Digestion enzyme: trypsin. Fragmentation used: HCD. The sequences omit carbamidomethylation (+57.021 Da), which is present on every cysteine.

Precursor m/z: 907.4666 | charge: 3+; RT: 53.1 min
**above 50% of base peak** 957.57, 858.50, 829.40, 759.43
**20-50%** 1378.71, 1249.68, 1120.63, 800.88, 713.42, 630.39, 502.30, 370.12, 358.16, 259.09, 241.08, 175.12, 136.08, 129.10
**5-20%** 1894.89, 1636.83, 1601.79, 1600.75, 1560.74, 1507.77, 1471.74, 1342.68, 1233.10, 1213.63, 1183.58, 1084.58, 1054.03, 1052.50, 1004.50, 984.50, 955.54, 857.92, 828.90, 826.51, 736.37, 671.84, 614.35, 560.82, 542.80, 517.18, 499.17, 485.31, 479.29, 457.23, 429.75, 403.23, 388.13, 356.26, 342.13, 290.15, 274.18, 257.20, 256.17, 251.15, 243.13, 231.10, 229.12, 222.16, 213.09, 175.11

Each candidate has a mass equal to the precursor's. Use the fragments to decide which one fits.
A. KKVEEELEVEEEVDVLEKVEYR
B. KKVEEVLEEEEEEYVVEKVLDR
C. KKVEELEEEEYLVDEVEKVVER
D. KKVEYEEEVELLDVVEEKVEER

Option B. Count of matched b and y ions: 18 for A, 36 for B, 13 for C and 5 for D.

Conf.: 0.99
Identified fragments:
129.10	b2++
136.08	immonium Y
175.12	y1
229.12	internal-VE
231.10	internal-EE-CO
241.08	internal-EE-H2O
243.13	internal-LE
257.20	b2
259.09	internal-EE
290.15	y2
356.26	b3
358.16	internal-VEE
370.12	internal-EEE-H2O
388.13	internal-EEE
403.23	y3
429.75	y7++
457.23	internal-VEEV
479.29	y8++
485.31	b4
502.30	y4
517.18	internal-EEEE
542.80	b9++
560.82	y9++
614.35	b5
630.39	y5
671.84	b11++
713.42	b6
736.37	b12++
759.43	y6
800.88	b13++
826.51	b7
858.50	y7
955.54	b8
957.57	y8
1004.50	y16++
1054.03	y17++
1084.58	b9
1120.63	y9
1213.63	b10
1249.68	y10
1342.68	b11
1378.71	y11
1471.74	b12
1507.77	y12
1600.75	b13
1636.83	y13
1894.89	y15